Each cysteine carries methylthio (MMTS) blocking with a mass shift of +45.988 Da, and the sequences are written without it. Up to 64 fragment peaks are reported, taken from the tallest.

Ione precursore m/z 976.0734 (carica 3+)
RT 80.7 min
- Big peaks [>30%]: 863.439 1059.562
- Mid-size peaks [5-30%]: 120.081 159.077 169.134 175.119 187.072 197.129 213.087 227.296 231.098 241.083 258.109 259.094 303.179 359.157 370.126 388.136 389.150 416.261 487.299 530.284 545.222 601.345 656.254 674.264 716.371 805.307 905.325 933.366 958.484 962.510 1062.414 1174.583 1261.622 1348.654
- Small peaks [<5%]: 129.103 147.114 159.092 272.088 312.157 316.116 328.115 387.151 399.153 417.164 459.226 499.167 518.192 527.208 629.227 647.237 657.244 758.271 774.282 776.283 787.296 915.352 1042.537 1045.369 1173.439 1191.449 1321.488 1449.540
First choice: GEETQEMQEEEEESSDPVFDNAIQR (prob. 99%)
Formula: C118H180N32O53S | Calculated mass: 2925.2094 Da | Precursor error: -3.8 ppm | Bonds covered: 22 of 24
What each peak is:
ion	m/z
y1	175.119
y2	303.179
y3	416.261
y4	487.299
y5	601.345
y6	716.371
y7	863.439
y8	962.510
y9	1059.562
y9++	530.284
y10	1174.583
y11	1261.622
y12	1348.654
b2	187.072
b3	316.116
b4	417.164
b5	545.222
b6	674.264
b7	805.307
b8	933.366
b9	1062.414
b10	1191.449
b12	1449.540
y9-NH3	1042.537
b4-H2O	399.153
b5-H2O	527.208
b6-H2O	656.254
b6-NH3	657.244
b7-H2O	787.296
b8-H2O	915.352
b10-H2O	1173.439
a2	159.077
int(PV-CO)	169.134
int(PV)	197.129
int(DP)	213.087
int(ET)	231.098
int(EE-H2O)	241.083
int(QE)	258.109
int(EE)	259.094
int(DPV)	312.157
int(ETQ)	359.157
int(EEE-H2O)	370.126
int(QEE)	387.151
int(EEE)	388.136
int(QEM)	389.150
int(DPVF)	459.226
int(EMQE)	518.192
immonium F	120.081

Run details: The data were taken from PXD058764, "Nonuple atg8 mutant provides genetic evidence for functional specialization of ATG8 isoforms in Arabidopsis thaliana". Species: Arabidopsis thaliana. The sample: strain: Col-0; material: seedlings, 7-day-old; extract: streptavidin pull-down of biotinylated proteins, on-bead trypsin digest. Proteolysis was carried out with trypsin. MS/MS on Orbitrap Exploris 480, fragmentation by HCD.